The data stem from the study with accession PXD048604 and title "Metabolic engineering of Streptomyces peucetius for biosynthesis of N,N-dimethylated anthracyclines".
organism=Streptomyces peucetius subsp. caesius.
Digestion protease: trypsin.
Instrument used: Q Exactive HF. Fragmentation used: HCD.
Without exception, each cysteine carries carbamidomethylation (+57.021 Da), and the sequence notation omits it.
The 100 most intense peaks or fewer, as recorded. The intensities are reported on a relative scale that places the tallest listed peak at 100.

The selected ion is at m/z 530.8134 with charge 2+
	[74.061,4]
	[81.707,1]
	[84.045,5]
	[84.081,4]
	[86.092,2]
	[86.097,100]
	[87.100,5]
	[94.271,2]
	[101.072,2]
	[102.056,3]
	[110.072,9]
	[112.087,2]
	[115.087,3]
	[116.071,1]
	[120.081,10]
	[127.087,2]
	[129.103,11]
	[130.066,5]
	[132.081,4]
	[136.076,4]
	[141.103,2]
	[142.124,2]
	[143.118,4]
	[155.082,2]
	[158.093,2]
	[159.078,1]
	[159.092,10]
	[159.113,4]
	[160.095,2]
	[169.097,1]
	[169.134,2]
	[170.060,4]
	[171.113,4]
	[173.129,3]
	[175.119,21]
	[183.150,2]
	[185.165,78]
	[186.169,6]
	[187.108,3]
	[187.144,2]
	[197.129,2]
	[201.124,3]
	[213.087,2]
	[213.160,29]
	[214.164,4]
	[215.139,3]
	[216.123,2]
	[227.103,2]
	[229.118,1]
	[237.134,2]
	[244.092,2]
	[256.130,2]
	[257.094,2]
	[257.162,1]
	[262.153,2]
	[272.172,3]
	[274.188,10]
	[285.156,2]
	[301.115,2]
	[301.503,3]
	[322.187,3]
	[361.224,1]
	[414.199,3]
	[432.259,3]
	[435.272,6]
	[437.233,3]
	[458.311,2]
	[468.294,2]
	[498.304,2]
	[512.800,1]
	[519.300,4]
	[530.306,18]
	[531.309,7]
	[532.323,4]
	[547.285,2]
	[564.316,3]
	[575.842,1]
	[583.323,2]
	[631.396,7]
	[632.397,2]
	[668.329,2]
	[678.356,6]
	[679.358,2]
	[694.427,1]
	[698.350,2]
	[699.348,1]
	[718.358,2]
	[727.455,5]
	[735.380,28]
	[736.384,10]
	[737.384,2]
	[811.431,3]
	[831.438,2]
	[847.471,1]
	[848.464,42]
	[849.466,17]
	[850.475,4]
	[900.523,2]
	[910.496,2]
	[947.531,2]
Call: LVLGNEIFR, probability 0.99
Calculated monoisotopic mass: 1059.6077 Da | Backbone bonds with an ion: 8 of 8
Identified fragments: 84.045 = imm. E-H2O | 86.097 = imm. L/I | 87.100 = imm. L/I 13C | 102.056 = imm. E | 112.087 = imm. R-NH3 | 120.081 = imm. F | 143.118 = int(LG-CO) | 158.093 = y1-NH3 | 171.113 = int(LG) | 175.119 = y1 | 185.165 = a2 | 186.169 = a2 13C | 213.160 = b2 | 214.164 = b2 13C | 244.092 = int(NE) | 285.156 = int(LGN) | 301.115 = int(GNE) | 322.187 = y2 | 414.199 = int(LGNE) | 435.272 = y3 | 547.285 = y4-NH3 | 564.316 = y4 | 678.356 = y5 | 679.358 = y5 13C | 718.358 = y6-NH3 | 735.380 = y6 | 736.384 = y6 13C | 737.384 = y6 13C2 | 831.438 = y7-NH3 | 848.464 = y7 | 849.466 = y7 13C | 850.475 = y7 13C2 | 947.531 = y8